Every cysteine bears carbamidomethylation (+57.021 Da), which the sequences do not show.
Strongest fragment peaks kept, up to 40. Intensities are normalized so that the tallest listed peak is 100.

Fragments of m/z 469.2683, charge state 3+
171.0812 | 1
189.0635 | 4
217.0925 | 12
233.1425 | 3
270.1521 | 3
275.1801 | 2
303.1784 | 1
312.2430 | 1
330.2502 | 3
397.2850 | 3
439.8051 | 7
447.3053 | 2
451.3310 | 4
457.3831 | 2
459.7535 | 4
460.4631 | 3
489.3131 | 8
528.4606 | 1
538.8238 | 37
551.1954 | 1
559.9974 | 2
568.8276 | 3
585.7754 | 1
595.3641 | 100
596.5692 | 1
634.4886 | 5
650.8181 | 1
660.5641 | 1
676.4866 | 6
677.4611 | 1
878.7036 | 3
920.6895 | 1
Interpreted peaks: none
Peptide call: no confident match

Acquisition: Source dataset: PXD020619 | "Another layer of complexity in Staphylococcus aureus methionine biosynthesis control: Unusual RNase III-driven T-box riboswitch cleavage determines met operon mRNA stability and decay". The sample derives from Staphylococcus aureus subsp. aureus str. Newman. Sample conditions: strain: Newman; material: cells; medium: chemically defined medium without methionine; treatment: methionine addition after methionine deprivation; dose: 10 mM methionine. Digestion protease: trypsin. Fragments with a clear isotope pattern were recalculated as singly charged ions.